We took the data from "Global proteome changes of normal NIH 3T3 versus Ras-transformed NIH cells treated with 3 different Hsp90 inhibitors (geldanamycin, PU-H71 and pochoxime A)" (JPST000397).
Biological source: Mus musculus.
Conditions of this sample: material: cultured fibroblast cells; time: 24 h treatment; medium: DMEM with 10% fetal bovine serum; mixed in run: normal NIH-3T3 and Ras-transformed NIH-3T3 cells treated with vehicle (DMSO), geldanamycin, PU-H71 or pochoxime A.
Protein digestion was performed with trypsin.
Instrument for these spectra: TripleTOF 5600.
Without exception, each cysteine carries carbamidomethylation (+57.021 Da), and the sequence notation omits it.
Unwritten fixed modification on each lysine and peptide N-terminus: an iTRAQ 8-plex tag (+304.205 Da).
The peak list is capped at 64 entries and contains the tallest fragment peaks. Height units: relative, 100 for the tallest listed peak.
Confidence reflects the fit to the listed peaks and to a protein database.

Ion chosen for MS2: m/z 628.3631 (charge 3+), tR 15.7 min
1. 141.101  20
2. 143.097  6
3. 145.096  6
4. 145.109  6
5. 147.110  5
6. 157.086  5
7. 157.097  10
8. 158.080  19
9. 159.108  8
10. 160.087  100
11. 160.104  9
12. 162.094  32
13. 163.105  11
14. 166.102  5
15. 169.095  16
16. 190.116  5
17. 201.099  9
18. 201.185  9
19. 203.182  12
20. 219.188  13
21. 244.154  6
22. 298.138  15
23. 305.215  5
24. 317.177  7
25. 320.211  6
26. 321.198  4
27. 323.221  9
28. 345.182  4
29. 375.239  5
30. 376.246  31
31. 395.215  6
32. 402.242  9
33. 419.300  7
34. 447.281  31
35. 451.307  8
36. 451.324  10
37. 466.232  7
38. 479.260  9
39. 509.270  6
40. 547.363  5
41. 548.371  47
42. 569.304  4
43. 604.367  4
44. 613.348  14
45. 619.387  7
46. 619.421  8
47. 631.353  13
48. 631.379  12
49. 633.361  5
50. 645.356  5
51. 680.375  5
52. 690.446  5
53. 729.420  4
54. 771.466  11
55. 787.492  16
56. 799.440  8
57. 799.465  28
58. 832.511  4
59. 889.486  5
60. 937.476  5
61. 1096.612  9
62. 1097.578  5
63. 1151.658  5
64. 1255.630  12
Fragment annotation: 298.138 is int PAE, 305.215 is intact tag, 376.246 is b1, 419.300 is a2, 447.281 is b2, 451.324 is y1, 466.232 is int PAPAE, 548.371 is y2, 631.379 is b4, 690.446 is y4, 771.466 is a6, 787.492 is y5, 799.465 is b6, 1096.612 is b9
Sequences that fit: {"AAPSPAPAEPAAPK": "very high"}
Modified residues: only the fixed ones | Precursor mass error: -5.3 ppm | Explained intensity: 32%